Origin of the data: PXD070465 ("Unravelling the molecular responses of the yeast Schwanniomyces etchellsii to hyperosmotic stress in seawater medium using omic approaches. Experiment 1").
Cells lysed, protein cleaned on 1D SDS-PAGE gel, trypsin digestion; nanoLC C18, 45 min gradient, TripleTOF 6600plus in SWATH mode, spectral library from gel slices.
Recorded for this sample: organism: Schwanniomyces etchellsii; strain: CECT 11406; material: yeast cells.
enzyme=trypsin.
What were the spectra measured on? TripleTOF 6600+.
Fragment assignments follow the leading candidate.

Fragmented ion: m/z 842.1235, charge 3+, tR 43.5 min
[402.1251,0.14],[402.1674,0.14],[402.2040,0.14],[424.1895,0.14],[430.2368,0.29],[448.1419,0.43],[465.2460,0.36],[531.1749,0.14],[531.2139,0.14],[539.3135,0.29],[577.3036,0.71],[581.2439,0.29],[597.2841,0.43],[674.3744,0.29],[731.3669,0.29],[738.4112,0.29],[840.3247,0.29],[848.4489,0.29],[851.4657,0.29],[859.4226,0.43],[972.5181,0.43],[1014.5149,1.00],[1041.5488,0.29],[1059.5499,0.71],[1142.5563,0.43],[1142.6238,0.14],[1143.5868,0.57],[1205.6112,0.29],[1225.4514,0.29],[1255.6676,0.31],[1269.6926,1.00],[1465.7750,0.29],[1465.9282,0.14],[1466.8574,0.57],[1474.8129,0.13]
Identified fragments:
851.4657: y7
1014.5149: y8 +Y
1255.6676: y10 +LQ
577.3036: b5
674.3744: b6 +P
972.5181: b9 +GQI
1059.5499: b10 +S
1269.6926: b12 +PI
1041.5488: b10-H2O
Shortlist:
  HITPQPGQISPILQYFSTLLDR (high)
Formula: C116H182N30O33
Calculated mass: 2523.3486 Da
Mass error: +0.0 ppm